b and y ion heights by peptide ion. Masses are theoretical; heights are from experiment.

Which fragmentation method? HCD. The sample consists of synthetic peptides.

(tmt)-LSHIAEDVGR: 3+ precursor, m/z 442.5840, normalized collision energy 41
175.119 [25] [y1]
232.140 [8] [y2]
284.176 [12] [b3^2]
331.209 [68] [y3]
340.718 [1] [b4^2]
343.254 [46] [b1]
430.286 [100] [b2]
446.236 [14] [y4]
567.345 [36] [b3]
575.278 [11] [y5]
646.315 [33] [y6]
759.400 [5] [y7]

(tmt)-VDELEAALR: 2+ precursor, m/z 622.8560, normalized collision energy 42
175.119 [100] [y1]
288.203 [8] [y2]
329.239 [19] [b1]
359.240 [7] [y3]
430.277 [49] [y4]
444.266 [46] [b2]
559.320 [7] [y5]
573.308 [64] [b3]
672.404 [22] [y6]
686.392 [45] [b4]
801.446 [45] [y7]
815.435 [80] [b5]
886.472 [53] [b6]
916.473 [23] [y8]
957.509 [24] [b7]

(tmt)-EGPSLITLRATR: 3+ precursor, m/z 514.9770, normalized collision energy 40
175.119 [65] [y1]
252.156 [3] [y4^2]
276.167 [7] [y2]
308.698 [8] [y5^2]
347.204 [26] [y3]
359.213 [29] [b1]
415.764 [4] [y7^2]
416.234 [50] [b2]
472.306 [4] [y8^2]
503.305 [4] [y4]
515.822 [3] [y9^2]
564.348 [14] [y10^2]
592.859 [61] [y11^2]
598.864 [8] [b9^2]
600.319 [100] [b4]
616.389 [3] [y5]
634.382 [3] [b10^2]
684.906 [12] [b11^2]
713.403 [69] [b5]
717.437 [10] [y6]
826.487 [11] [b6]
830.521 [6] [y7]
943.605 [1] [y8]
1030.637 [3] [y9]
1040.619 [1] [b8]
1184.711 [3] [y11]

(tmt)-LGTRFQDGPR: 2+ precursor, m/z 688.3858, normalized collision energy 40
175.119 [39] [y1]
272.172 [5] [y2]
329.193 [100] [y3]
343.254 [9] [b1]
400.276 [4] [b2]
466.779 [1] [b6^2]
501.323 [2] [b3]
524.293 [16] [b7^2]
601.330 [3] [b9^2]
719.347 [3] [y6]
804.493 [3] [b5]
932.552 [4] [b6]
1047.578 [40] [b7]
1104.600 [2] [b8]

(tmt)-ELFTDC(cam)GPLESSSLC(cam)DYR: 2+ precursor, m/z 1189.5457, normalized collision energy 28
175.119 [8] [y1]
338.182 [100] [y2]
359.213 [21] [b1]
472.297 [21] [b2]
613.240 [4] [y4]
619.365 [21] [b3]
720.413 [13] [b4]
813.356 [4] [y6]
835.440 [54] [b5]
900.388 [4] [y7]
987.420 [19] [y8]
995.471 [7] [b6]
1052.492 [7] [b7]
1116.463 [4] [y9]
1262.629 [4] [b9]
1326.599 [4] [y11]
1383.621 [6] [y12]
1391.671 [11] [b10]
1543.652 [19] [y13]
1759.726 [4] [y15]

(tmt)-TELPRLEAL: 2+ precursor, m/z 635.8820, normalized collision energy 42
132.102 [18] [y1]
203.139 [13] [y2]
331.218 [18] [b1]
332.182 [1] [y3]
413.753 [27] [b5^2]
460.260 [73] [b2]
470.295 [4] [b6^2]
534.816 [23] [b7^2]
570.335 [5] [b8^2]
573.345 [100] [b3]
601.367 [3] [y5]
670.397 [5] [b4]
698.420 [27] [y6]
811.504 [27] [y7]
940.546 [9] [y8]
1068.625 [1] [b7]

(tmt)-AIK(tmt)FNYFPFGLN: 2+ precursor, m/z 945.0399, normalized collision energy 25
133.061 [3] [y1]
246.145 [3] [y2]
301.207 [5] [b1]
414.291 [4] [b2]
547.287 [93] [y5]
598.366 [11] [b6^2]
671.900 [95] [b7^2]
694.356 [15] [y6]
720.426 [7] [b8^2]
771.549 [7] [b3]
793.960 [44] [b9^2]
794.940 [13] [y11^2]
822.471 [66] [b10^2]
879.013 [100] [b11^2]
918.618 [4] [b4]
1032.661 [6] [b5]
1195.724 [12] [b6]
1342.792 [38] [b7]